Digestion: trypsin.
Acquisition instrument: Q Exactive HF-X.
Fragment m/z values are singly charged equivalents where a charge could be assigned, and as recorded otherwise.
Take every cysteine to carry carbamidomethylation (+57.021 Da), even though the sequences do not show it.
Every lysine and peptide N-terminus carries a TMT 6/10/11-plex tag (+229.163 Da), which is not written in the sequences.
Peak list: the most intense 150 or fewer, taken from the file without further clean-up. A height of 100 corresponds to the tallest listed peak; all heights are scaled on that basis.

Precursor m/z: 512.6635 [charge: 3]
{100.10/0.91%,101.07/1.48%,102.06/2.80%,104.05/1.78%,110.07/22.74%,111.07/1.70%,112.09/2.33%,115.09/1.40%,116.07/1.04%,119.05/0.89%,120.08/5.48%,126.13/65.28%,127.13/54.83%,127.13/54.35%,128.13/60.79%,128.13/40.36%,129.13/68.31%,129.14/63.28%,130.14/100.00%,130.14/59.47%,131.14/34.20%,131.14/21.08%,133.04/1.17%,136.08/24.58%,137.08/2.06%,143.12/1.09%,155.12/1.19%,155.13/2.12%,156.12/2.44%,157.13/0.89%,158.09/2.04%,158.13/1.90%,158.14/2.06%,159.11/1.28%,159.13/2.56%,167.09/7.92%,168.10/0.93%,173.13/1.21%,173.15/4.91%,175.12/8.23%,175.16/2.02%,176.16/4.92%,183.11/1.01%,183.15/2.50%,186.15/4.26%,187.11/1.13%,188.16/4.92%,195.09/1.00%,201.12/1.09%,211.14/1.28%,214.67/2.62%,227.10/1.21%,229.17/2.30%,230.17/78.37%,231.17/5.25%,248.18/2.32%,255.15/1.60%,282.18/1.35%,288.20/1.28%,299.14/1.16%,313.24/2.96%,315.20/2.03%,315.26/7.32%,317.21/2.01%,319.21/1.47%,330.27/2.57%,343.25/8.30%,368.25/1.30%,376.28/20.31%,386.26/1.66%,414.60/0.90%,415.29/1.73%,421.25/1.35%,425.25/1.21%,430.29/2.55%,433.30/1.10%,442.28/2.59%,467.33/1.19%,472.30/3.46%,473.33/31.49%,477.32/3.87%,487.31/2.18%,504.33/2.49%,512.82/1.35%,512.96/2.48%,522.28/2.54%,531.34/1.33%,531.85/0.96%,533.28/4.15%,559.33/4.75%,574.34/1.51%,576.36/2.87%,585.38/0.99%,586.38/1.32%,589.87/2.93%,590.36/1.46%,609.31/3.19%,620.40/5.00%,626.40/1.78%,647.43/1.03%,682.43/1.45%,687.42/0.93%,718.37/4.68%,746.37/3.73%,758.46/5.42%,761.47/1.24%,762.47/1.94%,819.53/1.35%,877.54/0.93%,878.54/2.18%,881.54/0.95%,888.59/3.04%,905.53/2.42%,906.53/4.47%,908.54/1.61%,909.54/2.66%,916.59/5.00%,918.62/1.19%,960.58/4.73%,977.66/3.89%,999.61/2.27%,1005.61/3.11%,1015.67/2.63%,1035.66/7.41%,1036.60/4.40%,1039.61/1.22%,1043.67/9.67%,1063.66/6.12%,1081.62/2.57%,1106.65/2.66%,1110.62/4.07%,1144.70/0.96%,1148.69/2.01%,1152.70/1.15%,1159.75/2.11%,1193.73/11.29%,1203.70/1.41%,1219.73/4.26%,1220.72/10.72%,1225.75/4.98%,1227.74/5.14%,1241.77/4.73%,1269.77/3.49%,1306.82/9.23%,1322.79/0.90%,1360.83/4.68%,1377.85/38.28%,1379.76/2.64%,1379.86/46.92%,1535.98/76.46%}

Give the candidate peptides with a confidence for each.
LSQ(+0.98)KFPK
Confidence: 0.99

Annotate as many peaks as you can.
120.08 = imm. F, 126.13 = tag reporter, 127.13 = tag reporter, 127.13 = tag reporter, 128.13 = tag reporter, 128.13 = tag reporter, 129.13 = tag reporter, 129.14 = tag reporter, 130.14 = tag reporter, 130.14 = tag reporter, 131.14 = tag reporter, 131.14 = tag reporter, 230.17 = cleaved tag, 231.17 = cleaved tag isotope, 315.26 = a1, 343.25 = b1, 376.28 = y1, 430.29 = b2, 473.33 = y2, 531.34 = a3, 559.33 = b3, 620.40 = y3, 888.59 = a4, 916.59 = b4, 977.66 = y4, 1035.66 = a5, 1063.66 = b5, 1193.73 = y6, 1535.98 = precursor

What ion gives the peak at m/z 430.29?
The ion b2 gives the peak at m/z 430.29; it corresponds to the first 2 residues (LS), charge 1+.

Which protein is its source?
Afamin (AFM, P43652), residues 243 to 249; it is shared, with other genes numbering 1.